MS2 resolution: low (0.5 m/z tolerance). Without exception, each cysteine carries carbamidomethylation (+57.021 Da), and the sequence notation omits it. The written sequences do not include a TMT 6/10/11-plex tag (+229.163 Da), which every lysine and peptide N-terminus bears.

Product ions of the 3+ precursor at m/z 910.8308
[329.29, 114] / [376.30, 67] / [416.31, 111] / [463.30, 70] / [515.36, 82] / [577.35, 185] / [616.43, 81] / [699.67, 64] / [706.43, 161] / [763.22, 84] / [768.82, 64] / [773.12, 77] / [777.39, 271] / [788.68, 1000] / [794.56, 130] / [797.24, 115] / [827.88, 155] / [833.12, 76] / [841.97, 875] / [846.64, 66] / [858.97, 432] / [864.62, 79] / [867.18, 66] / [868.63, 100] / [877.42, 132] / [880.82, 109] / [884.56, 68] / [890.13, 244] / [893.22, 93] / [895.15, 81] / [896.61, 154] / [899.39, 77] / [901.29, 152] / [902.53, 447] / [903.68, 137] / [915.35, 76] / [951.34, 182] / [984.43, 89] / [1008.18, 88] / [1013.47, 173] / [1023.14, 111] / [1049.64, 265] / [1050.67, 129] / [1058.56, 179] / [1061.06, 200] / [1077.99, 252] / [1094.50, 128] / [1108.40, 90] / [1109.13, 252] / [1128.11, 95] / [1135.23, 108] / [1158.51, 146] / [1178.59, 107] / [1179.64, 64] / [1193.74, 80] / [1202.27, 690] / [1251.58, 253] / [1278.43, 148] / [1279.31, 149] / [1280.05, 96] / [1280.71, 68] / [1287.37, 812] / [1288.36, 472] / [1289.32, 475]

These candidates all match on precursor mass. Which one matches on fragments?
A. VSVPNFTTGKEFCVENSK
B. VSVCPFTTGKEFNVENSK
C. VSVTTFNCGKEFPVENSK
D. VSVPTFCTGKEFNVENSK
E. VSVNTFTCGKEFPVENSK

C

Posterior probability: 0.99
Explained peaks: y1+ +K 376.30; y2+ +S 463.30; y3+ +N 577.35; y4+ +E 706.43; y6+ +PV 902.53; y7+ +F 1049.64; y8+ +E 1178.59; y10++ +GK 797.24; y11++ +C 877.42; y16++ 1158.51; b1+ +V 329.29; b2+ +S 416.31; b3+ +V 515.36; b4+ +T 616.43; b6+ +TF 864.62; b10++ 777.39; b12++ +EF 915.35; b14++ +PV 1013.47; b15++ +E 1077.99; y6-H2O+ 884.56; b6-H2O+ 846.64; y6+ isotope 903.68; y7+ isotope 1050.67; y8+ isotope 1179.64